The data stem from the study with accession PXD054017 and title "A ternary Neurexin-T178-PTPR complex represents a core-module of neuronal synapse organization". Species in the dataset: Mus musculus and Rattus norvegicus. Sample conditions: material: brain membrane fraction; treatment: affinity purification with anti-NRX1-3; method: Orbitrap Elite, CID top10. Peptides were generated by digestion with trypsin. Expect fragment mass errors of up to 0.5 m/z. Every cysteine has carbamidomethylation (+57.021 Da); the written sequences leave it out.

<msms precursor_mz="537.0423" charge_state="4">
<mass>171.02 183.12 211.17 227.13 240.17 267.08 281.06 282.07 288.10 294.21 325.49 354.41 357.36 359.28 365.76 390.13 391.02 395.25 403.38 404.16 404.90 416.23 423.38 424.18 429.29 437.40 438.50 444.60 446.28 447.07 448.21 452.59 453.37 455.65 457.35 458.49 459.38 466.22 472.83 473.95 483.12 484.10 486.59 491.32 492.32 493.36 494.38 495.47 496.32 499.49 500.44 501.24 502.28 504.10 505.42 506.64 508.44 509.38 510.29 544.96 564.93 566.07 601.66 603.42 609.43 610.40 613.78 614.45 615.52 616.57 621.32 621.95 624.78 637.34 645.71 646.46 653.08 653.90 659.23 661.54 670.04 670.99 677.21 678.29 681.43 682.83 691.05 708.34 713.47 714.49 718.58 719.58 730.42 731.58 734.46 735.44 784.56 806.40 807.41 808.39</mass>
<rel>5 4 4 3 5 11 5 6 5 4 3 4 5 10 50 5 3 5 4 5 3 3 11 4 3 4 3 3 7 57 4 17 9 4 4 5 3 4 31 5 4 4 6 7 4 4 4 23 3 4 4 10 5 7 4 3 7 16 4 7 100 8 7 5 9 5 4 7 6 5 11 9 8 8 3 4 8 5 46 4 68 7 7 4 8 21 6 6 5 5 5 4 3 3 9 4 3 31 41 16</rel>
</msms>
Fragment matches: {"y4": 446.28, "y6": 730.42, "y6^2+": 365.76, "y7^2+": 423.38, "y8^2+": 472.83, "y10^2+": 564.93, "y11^2+": 621.32, "y12^2+": 670.04, "y12^3+": 447.07, "y13^2+": 734.46, "y18^3+": 659.23, "y19^3+": 682.83, "b2": 171.02, "b8": 807.41, "b9^2+": 452.59, "b10^2+": 509.38, "b8 M+1": 808.39}
Match: VAAGHELQ(+0.98)PLAIVDQRPSSR
Chance of being right: 0.75
Observed mass: 2144.140 Da